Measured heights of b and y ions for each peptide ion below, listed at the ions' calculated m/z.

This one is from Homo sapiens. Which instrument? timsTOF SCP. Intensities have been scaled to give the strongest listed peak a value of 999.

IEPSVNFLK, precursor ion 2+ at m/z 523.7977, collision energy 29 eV
933.504 <420> "y8" / 804.461 <999> "y7" /
707.409 <404> "y6" / 620.377 <558> "y5" /
521.308 <340> "y4" / 407.265 <584> "y3" /
260.197 <207> "y2"

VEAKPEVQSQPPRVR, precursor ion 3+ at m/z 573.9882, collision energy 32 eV
1096.563 <98> "b10" / 1066.612 <73> "y9" /
968.505 <48> "b9" / 967.543 <63> "y8" /
839.485 <46> "y7" / 810.944 <98> "y14++" /
753.414 <94> "b7" / 752.453 <58> "y6" /
746.423 <267> "y13++" / 710.905 <93> "y12++" /
654.346 <105> "b6" / 646.857 <999> "y11++" /
624.394 <165> "y5" / 598.331 <138> "y10++" /
548.785 <114> "b10++" / 533.809 <292> "y9++" /
527.341 <84> "y4" / 525.303 <99> "b5" /
484.275 <118> "y8++" / 441.240 <156> "b8++" /
428.250 <115> "b4" / 420.246 <103> "y7++" /
312.701 <164> "y5++" / 300.155 <124> "b3" /
229.118 <83> "b2"

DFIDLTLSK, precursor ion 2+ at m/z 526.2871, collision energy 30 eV
789.472 <961> "y7" / 705.345 <229> "b6" /
676.388 <961> "y6" / 561.361 <733> "y5" /
491.214 <373> "b4" / 448.277 <999> "y4" /
376.187 <313> "b3" / 347.229 <173> "y3" /
263.103 <490> "b2" / 234.145 <462> "y2"

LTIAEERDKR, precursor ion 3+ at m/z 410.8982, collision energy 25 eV
559.302 <561> "y9++" / 508.778 <999> "y8++" /
452.236 <437> "y7++" / 418.241 <346> "y3" /
352.196 <405> "y5++" / 303.214 <697> "y2"

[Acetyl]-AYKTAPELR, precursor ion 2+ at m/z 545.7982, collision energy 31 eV
916.477 <485> "b8" / 803.393 <301> "b7" /
686.383 <633> "y6" / 674.351 <603> "b6" /
577.298 <680> "b5" / 514.298 <899> "y4" /
506.261 <698> "b4" / 417.246 <633> "y3" /
405.213 <999> "b3" / 288.203 <520> "y2"